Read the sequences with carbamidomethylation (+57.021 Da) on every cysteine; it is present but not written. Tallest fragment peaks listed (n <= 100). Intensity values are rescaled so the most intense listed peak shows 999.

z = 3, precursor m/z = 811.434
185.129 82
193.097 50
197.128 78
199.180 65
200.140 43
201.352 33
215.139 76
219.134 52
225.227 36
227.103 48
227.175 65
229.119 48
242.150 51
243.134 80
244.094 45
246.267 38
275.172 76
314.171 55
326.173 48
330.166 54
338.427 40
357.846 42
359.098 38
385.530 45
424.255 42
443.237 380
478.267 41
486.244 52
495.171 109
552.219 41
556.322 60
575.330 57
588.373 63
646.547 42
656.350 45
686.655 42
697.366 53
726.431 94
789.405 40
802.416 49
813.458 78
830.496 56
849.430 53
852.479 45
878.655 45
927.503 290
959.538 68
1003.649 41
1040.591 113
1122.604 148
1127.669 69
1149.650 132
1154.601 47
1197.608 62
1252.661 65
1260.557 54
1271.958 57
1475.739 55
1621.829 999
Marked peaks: 275.172 y2 +QK | 588.373 y5 +SIL | 830.496 y7 +EL | 959.538 y8 +E | 1122.604 y9 +Y | 185.129 b2 +AL | 697.366 b7 | 1197.608 b11
Top candidate: ALQGNNVQLQMLYEELSILQK
Probability: 90%
Cleavages seen: 8 of 20
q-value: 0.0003
Taxon: Saccharomyces cerevisiae

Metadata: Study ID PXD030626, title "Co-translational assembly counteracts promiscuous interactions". The sample under study is from Saccharomyces cerevisiae. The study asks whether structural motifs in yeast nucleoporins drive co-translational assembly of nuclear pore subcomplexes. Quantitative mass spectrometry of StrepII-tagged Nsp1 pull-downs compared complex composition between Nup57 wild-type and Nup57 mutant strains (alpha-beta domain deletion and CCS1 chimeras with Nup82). Sample conditions: material: affinity pull-down eluate. Enzymatic digestion was performed using trypsin. MS/MS acquired on Orbitrap Fusion Lumos. Note that fragments of known charge are reported as if singly charged.